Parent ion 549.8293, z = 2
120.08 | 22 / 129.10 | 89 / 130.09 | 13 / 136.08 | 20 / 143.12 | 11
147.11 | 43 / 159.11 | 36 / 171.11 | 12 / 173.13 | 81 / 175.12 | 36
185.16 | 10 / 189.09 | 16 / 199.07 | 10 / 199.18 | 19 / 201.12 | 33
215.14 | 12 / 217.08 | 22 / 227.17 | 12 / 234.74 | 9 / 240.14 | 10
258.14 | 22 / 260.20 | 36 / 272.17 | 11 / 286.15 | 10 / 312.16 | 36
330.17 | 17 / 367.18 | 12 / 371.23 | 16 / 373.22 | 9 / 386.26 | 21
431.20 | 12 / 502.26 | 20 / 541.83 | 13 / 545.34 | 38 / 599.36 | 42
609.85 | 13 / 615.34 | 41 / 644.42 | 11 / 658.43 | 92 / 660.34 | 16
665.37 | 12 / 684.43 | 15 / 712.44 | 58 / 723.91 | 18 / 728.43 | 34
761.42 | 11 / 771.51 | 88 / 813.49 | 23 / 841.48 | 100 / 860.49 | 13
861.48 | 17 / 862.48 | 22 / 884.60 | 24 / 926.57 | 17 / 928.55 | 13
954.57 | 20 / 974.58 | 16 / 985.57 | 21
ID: IGSILLETPR (0.99)
Elemental formula: C49H87N13O15
Monoisotopic mass: 1097.6445 Da
Explained intensity: 17%
Bonds covered: 9 of 9
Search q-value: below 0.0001
Protein match: ATP-dependent RNA helicase DHX58 (Dhx58, Q99J87)
Protein positions: 635-644
Ion assignments: 175.12 y1 | 272.17 y2 | 373.22 y3 | 502.26 y4 | 615.34 y5 | 728.43 y6 | 928.55 y8 | 985.57 y9 | 171.11 b2 | 258.14 b3 | 371.23 b4 | 240.14 b3-H2O | 143.12 a2

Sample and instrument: Organism: Mus musculus. Enzyme used for proteolysis: trypsin. Instrument: Orbitrap Exploris 480; fragmentation: HCD.